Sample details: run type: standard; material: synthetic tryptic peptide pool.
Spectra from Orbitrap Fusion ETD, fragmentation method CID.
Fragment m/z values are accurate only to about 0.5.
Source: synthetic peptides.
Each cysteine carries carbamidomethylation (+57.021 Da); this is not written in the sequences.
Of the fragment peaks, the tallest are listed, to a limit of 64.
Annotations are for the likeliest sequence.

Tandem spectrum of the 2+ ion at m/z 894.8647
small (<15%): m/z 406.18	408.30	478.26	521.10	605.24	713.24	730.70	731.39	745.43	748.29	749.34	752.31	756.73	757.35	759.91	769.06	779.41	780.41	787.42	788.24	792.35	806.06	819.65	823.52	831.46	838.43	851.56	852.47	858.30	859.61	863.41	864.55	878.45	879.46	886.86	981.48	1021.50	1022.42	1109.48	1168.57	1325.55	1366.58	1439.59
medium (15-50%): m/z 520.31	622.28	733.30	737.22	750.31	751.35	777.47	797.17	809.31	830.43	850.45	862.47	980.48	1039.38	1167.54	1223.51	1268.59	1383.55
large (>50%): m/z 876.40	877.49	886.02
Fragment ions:
* 622.28 = y6
* 750.31 = y7
* 879.46 = y8
* 980.48 = y9
* 1109.48 = y10
* 1223.51 = y11
* 1383.55 = y12
* 756.73 = y13++
* 838.43 = y14++
* 406.18 = b3
* 809.31 = b6
* 1039.38 = b8
* 1167.54 = b9
* 1268.59 = b10
* 1325.55 = b11
* 1439.59 = b12
* 777.47 = b13++
* 806.06 = b14++
* 605.24 = y6-NH3
* 733.30 = y7-NH3
* 1366.58 = y12-NH3
* 792.35 = b6-NH3
* 1021.50 = b8-H2O
* 1022.42 = b8-NH3
* 886.02 = parent-H2O++
* 981.48 = y9 13C
* 1168.57 = b9 13C
Match: LYECNETEKTGNNGC (99%)
Modified residues: only the fixed ones; Elemental formula: C70H109N21O30S2; Observed mass: 1787.715 Da; Termini: one end was not made by the enzyme